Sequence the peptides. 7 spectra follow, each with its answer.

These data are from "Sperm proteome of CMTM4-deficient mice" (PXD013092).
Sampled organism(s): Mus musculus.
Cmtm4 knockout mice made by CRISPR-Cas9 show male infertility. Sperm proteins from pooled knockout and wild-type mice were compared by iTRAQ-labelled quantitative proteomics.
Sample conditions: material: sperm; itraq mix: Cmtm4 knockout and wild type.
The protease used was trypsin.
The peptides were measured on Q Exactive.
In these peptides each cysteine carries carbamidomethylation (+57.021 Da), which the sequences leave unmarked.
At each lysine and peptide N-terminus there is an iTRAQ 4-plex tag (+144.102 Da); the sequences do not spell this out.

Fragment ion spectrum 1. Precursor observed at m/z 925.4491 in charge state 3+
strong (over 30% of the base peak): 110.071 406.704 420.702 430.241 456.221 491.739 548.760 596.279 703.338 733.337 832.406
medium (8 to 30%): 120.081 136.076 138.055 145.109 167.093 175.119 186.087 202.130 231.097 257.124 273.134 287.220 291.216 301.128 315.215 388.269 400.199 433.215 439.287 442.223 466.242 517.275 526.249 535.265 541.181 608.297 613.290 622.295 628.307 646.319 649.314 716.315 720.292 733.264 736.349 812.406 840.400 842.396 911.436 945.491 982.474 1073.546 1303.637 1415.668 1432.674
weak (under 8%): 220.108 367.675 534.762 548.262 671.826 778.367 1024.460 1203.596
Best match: GIDSEGHAANFVETEQIVHYSGNR [firm]
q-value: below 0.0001; From protein: Phosphatidylinositol-3-phosphatase SAC1 (Sacm1l, Q9EP69); Residues: 227-250
Peak annotations: 175.119 [y1+], 433.215 [y4+], 596.279 [y5+], 733.337 [y6+], 832.406 [y7+], 945.491 [y8+], 1073.546 [y9+], 1303.637 [y11+], 1432.674 [y12+], 202.130 [b1+], 315.215 [b2+], 430.241 [b3+], 517.275 [b4+], 646.319 [b5+], 703.338 [b6+], 840.400 [b7+], 420.702 [b7++], 911.436 [b8+], 456.221 [b8++], 982.474 [b9+], 491.739 [b9++], 548.760 [b10++], 622.295 [b11++], 671.826 [b12++], 736.349 [b13++], 716.315 [y6-NH3+], 628.307 [b5-H2O+], 613.290 [b11-H2O++], 778.367 [b14-NH3++], 842.396 [b15-H2O++], 287.220 [a2+], 812.406 [a7+], 186.087 [internal-AN], 231.097 [internal-ET], 257.124 [internal-AAN], 273.134 [internal-HY-CO], 301.128 [internal-HY], 400.199 [internal-VHY], 110.071 [Imm-H], 120.081 [Imm-F], 136.076 [Imm-Y], 145.109 [whole tag]

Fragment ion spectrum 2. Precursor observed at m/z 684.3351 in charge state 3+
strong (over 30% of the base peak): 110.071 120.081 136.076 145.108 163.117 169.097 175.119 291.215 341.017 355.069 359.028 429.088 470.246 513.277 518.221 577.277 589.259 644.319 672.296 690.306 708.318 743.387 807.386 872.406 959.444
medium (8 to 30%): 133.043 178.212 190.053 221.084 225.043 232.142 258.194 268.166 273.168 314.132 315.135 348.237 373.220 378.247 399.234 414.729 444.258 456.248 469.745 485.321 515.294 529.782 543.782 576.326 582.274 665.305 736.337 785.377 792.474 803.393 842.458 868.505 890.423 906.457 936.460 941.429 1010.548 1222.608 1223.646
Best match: EEDATLSSPAVVMPTM(+15.99)GR [firm]
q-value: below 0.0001; From protein: Methylmalonate-semialdehyde/malonate-semialdehyde dehydrogenase [acylating], mitochondrial (Aldh6a1, Q9EQ20); Residues: 518-535
Peak annotations: 175.119 [y1+], 232.142 [y2+], 577.277 [y5+], 708.318 [y6+], 807.386 [y7+], 906.457 [y8+], 518.221 [b3+], 589.259 [b4+], 690.306 [b5+], 803.393 [b6+], 890.423 [b7+], 513.277 [y5-CH4SO+], 644.319 [y6-CH4SO+], 743.387 [y7-CH4SO+], 842.458 [y8-CH4SO+], 1010.548 [y10-CH4SO+], 672.296 [b5-H2O+], 785.377 [b6-H2O+], 872.406 [b7-H2O+], 959.444 [b8-H2O+], 268.166 [internal-PAV], 145.108 [whole tag]

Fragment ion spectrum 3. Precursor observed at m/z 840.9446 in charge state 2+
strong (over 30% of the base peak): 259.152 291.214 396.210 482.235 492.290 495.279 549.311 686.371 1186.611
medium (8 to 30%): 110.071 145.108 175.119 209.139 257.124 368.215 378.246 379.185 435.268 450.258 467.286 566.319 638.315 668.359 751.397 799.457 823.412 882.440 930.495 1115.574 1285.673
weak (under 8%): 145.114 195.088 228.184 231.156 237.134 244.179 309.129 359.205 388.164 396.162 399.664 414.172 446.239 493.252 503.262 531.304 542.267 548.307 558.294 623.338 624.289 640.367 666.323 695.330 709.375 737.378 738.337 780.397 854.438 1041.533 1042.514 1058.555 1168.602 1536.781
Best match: NHVAGQMLHGGGSK [firm]
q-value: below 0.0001; From protein: Carnitine O-acetyltransferase (Crat, P47934); Residues: 302-315
Peak annotations: 291.214 [y1+], 378.246 [y2+], 435.268 [y3+], 492.290 [y4+], 549.311 [y5+], 686.371 [y6+], 799.457 [y7+], 930.495 [y8+], 1058.555 [y9+], 1115.574 [y10+], 558.294 [y10++], 1186.611 [y11+], 1285.673 [y12+], 259.152 [b1+], 396.210 [b2+], 495.279 [b3+], 566.319 [b4+], 623.338 [b5+], 751.397 [b6+], 882.440 [b7+], 531.304 [y5-H2O+], 668.359 [y6-H2O+], 1041.533 [y9-NH3+], 1168.602 [y11-H2O+], 379.185 [b2-NH3+], 548.307 [b4-H2O+], 231.156 [a1+], 368.215 [a2+], 467.286 [a3+], 854.438 [a7+], 195.088 [internal-HG], 209.139 [internal-HV-CO], 237.134 [internal-HV], 257.124 [internal-AGQ], 309.129 [internal-HGGG], 388.164 [internal-AGQM], 110.071 [Imm-H], 145.108 [whole tag]

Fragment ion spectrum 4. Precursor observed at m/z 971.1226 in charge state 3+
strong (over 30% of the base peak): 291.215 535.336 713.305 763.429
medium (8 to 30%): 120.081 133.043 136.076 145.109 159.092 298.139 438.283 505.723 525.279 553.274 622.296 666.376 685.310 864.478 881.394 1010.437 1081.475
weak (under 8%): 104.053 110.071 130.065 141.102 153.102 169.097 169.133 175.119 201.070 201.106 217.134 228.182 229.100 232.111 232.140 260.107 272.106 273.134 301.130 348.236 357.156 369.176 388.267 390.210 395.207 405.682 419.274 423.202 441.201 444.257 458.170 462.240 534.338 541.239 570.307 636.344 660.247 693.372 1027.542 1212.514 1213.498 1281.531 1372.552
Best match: STGYCPAEAMCVLNWYTPMPFK [firm]
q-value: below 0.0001; From protein: Cation channel sperm-associated auxiliary subunit gamma 2 (Catsperg2, C6KI89); Residues: 156-177
Peak annotations: 291.215 [y1+], 438.283 [y2+], 535.336 [y3+], 666.376 [y4+], 763.429 [y5+], 864.478 [y6+], 1027.542 [y7+], 232.140 [b1+], 390.210 [b3+], 553.274 [b4+], 713.305 [b5+], 881.394 [b7+], 1010.437 [b8+], 1081.475 [b9+], 1212.514 [b10+], 1372.552 [b11+], 525.279 [a4+], 685.310 [a5+], 141.102 [internal-PA-CO], 169.097 [internal-PA], 201.106 [internal-PM-CO], 229.100 [internal-PM], 232.111 [internal-CV-CO], 260.107 [internal-CV], 273.134 [internal-NW-CO], 298.139 [internal-PAE], 301.130 [internal-NW], 369.176 [internal-PAEA], 458.170 [internal-CPAE], 660.247 [internal-PAEAMC], 104.053 [Imm-M], 120.081 [Imm-F], 133.043 [Imm-C(cam)], 136.076 [Imm-Y], 159.092 [Imm-W], 145.109 [whole tag]

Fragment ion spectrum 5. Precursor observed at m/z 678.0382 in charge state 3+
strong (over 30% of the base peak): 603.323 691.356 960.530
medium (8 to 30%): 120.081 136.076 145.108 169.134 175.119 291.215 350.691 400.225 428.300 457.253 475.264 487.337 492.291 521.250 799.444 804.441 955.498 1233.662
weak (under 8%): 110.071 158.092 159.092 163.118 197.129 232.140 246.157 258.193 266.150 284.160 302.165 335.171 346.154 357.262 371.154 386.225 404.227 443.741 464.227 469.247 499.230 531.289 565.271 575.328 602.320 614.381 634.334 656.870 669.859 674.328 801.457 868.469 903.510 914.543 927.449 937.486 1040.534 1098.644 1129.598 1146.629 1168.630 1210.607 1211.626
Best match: TASAQPVSSVGVLGLGTMGR [firm]
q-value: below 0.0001; From protein: Peroxisomal bifunctional enzyme (Ehhadh, Q9DBM2); Residues: 289-308
Peak annotations: 175.119 [y1+], 232.140 [y2+], 464.227 [y4+], 521.250 [y5+], 634.334 [y6+], 691.356 [y7+], 804.441 [y8+], 903.510 [y9+], 960.530 [y10+], 1146.629 [y12+], 1233.662 [y13+], 246.157 [b1+], 404.227 [b3+], 475.264 [b4+], 603.323 [b5+], 799.444 [b7+], 1129.598 [b11+], 158.092 [y1-NH3+], 346.154 [y3-NH3+], 674.328 [y7-NH3+], 443.741 [y9-NH3++], 457.253 [b4-H2O+], 868.469 [b8-H2O+], 955.498 [b9-H2O+], 575.328 [a5+], 169.134 [internal-PV-CO], 197.129 [internal-PV], 266.150 [internal-PVS-H2O], 284.160 [internal-PVS], 145.108 [whole tag]

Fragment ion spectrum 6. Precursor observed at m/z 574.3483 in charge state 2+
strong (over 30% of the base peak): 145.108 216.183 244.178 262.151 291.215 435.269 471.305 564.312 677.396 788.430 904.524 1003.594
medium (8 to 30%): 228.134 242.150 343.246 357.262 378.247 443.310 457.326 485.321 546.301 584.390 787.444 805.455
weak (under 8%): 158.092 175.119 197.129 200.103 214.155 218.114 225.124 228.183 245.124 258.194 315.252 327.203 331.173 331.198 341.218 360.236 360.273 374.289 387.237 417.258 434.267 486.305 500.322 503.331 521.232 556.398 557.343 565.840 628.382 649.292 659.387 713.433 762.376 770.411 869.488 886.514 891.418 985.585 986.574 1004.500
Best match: VVQLEGSK [firm]
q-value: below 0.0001; From protein: 6-phosphogluconate dehydrogenase, decarboxylating (Pgd, Q9DCD0); Residues: 309-316
Peak annotations: 291.215 [y1+], 378.247 [y2+], 435.269 [y3+], 564.312 [y4+], 677.396 [y5+], 805.455 [y6+], 904.524 [y7+], 244.178 [b1+], 343.246 [b2+], 471.305 [b3+], 584.390 [b4+], 713.433 [b5+], 360.236 [y2-H2O+], 417.258 [y3-H2O+], 546.301 [y4-H2O+], 659.387 [y5-H2O+], 787.444 [y6-H2O+], 788.430 [y6-NH3+], 886.514 [y7-H2O+], 216.183 [a1+], 315.252 [a2+], 443.310 [a3+], 556.398 [a4+], 565.840 [prec-NH3++], 214.155 [internal-QL-CO], 228.134 [internal-VQ], 242.150 [internal-QL], 341.218 [internal-VQL], 145.108 [whole tag]

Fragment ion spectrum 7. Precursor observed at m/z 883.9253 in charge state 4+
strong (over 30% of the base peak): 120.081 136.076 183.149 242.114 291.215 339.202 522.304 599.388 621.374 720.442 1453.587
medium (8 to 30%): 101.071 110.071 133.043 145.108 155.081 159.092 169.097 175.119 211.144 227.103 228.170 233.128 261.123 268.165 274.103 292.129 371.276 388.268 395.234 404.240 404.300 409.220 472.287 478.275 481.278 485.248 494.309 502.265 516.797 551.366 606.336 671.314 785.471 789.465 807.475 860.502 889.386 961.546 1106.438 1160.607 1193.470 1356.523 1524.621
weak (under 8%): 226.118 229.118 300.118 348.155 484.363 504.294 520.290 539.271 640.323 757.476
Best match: YTIVVSATASDAAPLQYLAPYSGCSMGEYFR [good]
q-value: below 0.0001; From protein: ATP synthase F(1) complex subunit alpha, mitochondrial (Atp5f1a, Q03265); Residues: 271-301
Peak annotations: 175.119 [y1+], 485.248 [y3+], 671.314 [y5+], 889.386 [y7+], 1106.438 [y9+], 1193.470 [y10+], 1356.523 [y11+], 1453.587 [y12+], 1524.621 [y13+], 409.220 [b2+], 522.304 [b3+], 621.374 [b4+], 720.442 [b5+], 807.475 [b6+], 504.294 [b3-H2O+], 789.465 [b6-H2O+], 860.502 [b7-H2O+], 961.546 [b8-H2O+], 494.309 [a3+], 169.097 [internal-AP], 183.149 [internal-PL-CO], 211.144 [internal-PL], 233.128 [internal-PY-CO], 261.123 [internal-PY], 274.103 [internal-ASD], 292.129 [internal-QY], 339.202 [internal-PLQ], 348.155 [internal-PYS], 502.265 [internal-PLQY], 101.071 [Imm-Q], 120.081 [Imm-F], 133.043 [Imm-C(cam)], 136.076 [Imm-Y], 145.108 [whole tag]